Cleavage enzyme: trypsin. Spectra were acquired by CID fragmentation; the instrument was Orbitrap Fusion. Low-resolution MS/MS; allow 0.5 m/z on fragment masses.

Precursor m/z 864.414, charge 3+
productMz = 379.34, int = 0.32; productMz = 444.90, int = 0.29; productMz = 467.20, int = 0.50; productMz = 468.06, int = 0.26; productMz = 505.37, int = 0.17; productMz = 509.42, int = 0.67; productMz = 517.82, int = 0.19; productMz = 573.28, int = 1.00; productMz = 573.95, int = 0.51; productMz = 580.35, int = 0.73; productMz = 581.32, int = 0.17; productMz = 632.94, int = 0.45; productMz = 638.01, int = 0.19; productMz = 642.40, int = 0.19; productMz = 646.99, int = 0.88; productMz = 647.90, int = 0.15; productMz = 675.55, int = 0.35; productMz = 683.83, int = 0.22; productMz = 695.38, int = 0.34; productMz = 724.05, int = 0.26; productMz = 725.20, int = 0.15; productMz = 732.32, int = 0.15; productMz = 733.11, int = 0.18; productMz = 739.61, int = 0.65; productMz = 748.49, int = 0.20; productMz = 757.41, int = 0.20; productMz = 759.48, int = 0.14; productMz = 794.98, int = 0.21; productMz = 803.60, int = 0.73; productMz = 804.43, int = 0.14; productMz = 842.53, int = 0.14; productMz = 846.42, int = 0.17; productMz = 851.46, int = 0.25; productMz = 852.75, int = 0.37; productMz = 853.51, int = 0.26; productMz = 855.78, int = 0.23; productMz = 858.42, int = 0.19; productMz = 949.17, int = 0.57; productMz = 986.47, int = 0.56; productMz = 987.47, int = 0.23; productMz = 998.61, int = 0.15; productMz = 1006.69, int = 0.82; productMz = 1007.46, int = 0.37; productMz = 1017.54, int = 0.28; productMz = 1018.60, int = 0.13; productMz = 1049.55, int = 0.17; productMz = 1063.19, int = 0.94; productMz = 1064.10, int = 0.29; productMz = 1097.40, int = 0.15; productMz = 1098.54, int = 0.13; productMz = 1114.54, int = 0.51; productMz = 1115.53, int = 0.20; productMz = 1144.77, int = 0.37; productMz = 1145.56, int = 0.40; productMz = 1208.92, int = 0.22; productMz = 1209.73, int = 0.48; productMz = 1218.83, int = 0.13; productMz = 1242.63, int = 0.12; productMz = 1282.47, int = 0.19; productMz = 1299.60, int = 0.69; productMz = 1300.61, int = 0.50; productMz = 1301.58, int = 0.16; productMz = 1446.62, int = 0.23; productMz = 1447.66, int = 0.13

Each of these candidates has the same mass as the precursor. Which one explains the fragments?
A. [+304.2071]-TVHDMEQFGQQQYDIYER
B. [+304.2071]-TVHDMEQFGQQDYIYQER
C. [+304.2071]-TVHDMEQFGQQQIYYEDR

Answer: A, [+304.2071]-TVHDMEQFGQQQYDIYER. b and y ions with a match: 29 for A, 23 for B and 22 for C.

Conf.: 99%
Annotated peaks:
mz,ion
573.28,b7++
1063.19,b15++
646.99,b8++
1006.69,b14++
803.60,b11++
580.35,y4
1299.60,y10
509.42,b6++
739.61,b10++
949.17,b13++
986.47,y7
1114.54,y8
1300.61,y10 M+1
467.20,y3
1145.56,b7
1144.77,b16++
852.75,y13++
675.55,b9++
695.38,y5
379.34,b4++
444.90,b5++
1017.54,b6
724.05,y11++
1446.62,y11
987.47,y7 M+1
1208.92,b17++
757.41,b4
1115.53,y8 M+1
642.40,b3
858.42,y6
581.32,y4 M+1
505.37,b2
1447.66,y11 M+1
1018.60,b6 M+1
1242.63,y9